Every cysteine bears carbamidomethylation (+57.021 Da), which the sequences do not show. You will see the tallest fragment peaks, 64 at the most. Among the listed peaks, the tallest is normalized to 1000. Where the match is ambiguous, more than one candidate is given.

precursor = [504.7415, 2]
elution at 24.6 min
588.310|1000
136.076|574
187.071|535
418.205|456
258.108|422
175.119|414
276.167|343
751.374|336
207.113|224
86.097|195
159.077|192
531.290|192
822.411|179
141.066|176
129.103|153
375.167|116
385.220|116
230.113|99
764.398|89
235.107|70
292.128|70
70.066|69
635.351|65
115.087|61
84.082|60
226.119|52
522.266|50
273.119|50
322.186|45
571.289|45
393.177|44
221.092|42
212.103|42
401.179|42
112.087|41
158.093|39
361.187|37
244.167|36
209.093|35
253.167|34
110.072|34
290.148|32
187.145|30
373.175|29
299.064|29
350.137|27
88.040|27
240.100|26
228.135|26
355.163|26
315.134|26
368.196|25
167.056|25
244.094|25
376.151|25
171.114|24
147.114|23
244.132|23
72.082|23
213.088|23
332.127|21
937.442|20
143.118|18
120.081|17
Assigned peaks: y6 588.310, immonium Y 136.076, b2 187.071, y4 418.205, b3 258.108, y1 175.119, y7 751.374, internal AY-CO 207.113, immonium L/I 86.097, a2 159.077, y5 531.290, y8 822.411, a3 230.113, internal AY 235.107, internal AYG 292.128, y2-NH3 273.119, y6-NH3 571.289, internal YG 221.092, y4-NH3 401.179, immonium R-NH3 112.087, y1-NH3 158.093, y3 361.187, y2 290.148, internal DAY 350.137, immonium D 88.040, b3-H2O 240.100, internal GLG 228.135, internal GAD 244.094, internal GL 171.114, y9 937.442, internal GL-CO 143.118
Top candidate: ADAYGLGADR
Chance of being right: 99%
Mods: none
Elemental formula: C42H65N13O16
Theoretical neutral mass: 1007.4672 Da
Precursor mass error: +1.2 ppm
Bonds covered: 9 of 9
Organism: Paracoccus denitrificans
Stretches of unproven order: none

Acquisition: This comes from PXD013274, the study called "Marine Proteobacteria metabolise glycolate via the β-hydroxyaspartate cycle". Organism of origin: Paracoccus denitrificans PD1222. Sample conditions: strain: PD1222; material: cells; time: mid-exponential phase; extract: SDS lysate, tryptic peptides (SP3). The proteins had been digested by trypsin. Acquisition instrument: Q Exactive.